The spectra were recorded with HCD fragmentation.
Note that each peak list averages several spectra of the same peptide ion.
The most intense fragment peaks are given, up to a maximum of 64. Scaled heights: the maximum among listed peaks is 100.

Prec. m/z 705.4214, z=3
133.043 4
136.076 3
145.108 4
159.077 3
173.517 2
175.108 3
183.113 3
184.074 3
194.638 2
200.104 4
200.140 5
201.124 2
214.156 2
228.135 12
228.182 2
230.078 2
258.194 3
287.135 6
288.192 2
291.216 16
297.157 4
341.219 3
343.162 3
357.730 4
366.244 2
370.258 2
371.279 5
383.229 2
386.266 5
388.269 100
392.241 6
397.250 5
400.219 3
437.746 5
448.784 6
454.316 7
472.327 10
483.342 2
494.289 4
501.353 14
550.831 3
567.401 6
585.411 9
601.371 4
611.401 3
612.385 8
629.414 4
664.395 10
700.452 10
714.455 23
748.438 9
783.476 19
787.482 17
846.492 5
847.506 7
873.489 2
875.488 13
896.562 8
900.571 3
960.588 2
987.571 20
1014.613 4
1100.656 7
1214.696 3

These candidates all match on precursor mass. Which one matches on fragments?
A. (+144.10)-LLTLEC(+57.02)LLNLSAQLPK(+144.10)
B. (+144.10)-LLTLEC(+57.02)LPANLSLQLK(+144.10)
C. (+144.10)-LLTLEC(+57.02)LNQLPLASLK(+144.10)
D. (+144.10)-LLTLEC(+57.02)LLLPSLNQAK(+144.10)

A ((+144.10)-LLTLEC(+57.02)LLNLSAQLPK(+144.10)). For the b and y ions, the match counts are 17 for A, 7 for B, 7 for C and 9 for D.

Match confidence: very strong, 99%
Identified fragments:
* 388.269 = y(2)
* 714.455 = b(5)
* 987.571 = b(7)
* 787.482 = y(6)
* 291.216 = y(1)
* 501.353 = y(3)
* 228.135 = int. LN
* 700.452 = y(5)
* 472.327 = b(3)
* 585.411 = b(4)
* 612.385 = y(4)-NH3
* 454.316 = b(3)-H2O
* 1100.656 = b(8)
* 567.401 = b(4)-H2O
* 287.135 = int. SAQ
* 200.140 = int. LN-CO
* 371.279 = b(2)
* 133.043 = Imm-C(cam)
* 145.108 = whole tag
* 200.104 = int. AQ
* 1014.613 = y(8)
* 629.414 = y(4)
* 1214.696 = b(9)
* 341.219 = int. LLN
* 258.194 = b(1)
* 400.219 = int. LSAQ
* 611.401 = y(4)-H2O
* 900.571 = y(7)
* 159.077 = int. SA
* 183.113 = int. LS-H2O
* 370.258 = y(2)-H2O
* 483.342 = y(3)-H2O
* 194.638 = y(2)(2+)
* 201.124 = int. LS